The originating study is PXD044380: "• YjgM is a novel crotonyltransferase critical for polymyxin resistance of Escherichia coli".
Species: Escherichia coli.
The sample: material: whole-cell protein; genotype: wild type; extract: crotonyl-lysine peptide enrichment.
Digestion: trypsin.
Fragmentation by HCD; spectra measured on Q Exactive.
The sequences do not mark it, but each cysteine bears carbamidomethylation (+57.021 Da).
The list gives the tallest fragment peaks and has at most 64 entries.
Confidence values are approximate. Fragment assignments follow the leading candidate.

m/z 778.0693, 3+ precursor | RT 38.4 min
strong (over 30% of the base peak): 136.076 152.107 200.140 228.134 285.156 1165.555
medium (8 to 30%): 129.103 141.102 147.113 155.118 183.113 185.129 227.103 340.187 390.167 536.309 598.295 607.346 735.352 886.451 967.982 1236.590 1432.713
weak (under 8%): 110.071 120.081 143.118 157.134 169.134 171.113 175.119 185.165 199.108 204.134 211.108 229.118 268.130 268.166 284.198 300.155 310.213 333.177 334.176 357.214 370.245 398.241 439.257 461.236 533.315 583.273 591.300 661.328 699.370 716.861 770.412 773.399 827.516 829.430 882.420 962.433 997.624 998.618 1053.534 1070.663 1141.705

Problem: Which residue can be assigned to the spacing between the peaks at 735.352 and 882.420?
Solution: Spacing 147.068 -> phenylalanine (F), residue mass 147.068.

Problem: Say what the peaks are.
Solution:
* 110.071 = imm(H)
* 120.081 = imm(F)
* 129.103 = y(1)-H2O
* 136.076 = imm(Y)
* 143.118 = IG-CO internal
* 147.113 = y(1)
* 171.113 = IG internal
* 199.108 = PE-CO internal
* 200.140 = a(2)
* 204.134 = y(2)
* 211.108 = b(2)-NH3
* 227.103 = PE internal
* 228.134 = b(2)
* 268.130 = b(3)-NH3
* 268.166 = K(+68.03)A internal
* 284.198 = IGI internal
* 285.156 = b(3)
* 310.213 = IK(+68.03) internal
* 333.177 = y(3)
* 334.176 = GIY internal
* 340.187 = PEI internal
* 370.245 = a(4)
* 390.167 = YPE internal
* 398.241 = b(4)
* 439.257 = EIK(+68.03) internal
* 461.236 = y(4)
* 536.309 = PEIK(+68.03) internal
* 598.295 = y(5)
* 607.346 = PEIK(+68.03)A internal
* 716.861 = y(11)++
* 735.352 = y(6)
* 773.399 = y(12)++
* 882.420 = y(7)
* 886.451 = y(14)++
* 967.982 = y(15)++
* 1165.555 = y(9)
* 1236.590 = y(10)
* 1432.713 = y(11)

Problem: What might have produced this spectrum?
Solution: NIGIYPEIK(+68.03)APWFHHQEGK
How sure: almost certain, 99%
Other contenders: nothing close

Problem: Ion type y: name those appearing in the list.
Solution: y1, y2, y3, y4, y5, y6, y7, y9, y10, y11, y12, y14 and y15.

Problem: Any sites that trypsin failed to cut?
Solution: Missed sites: 0.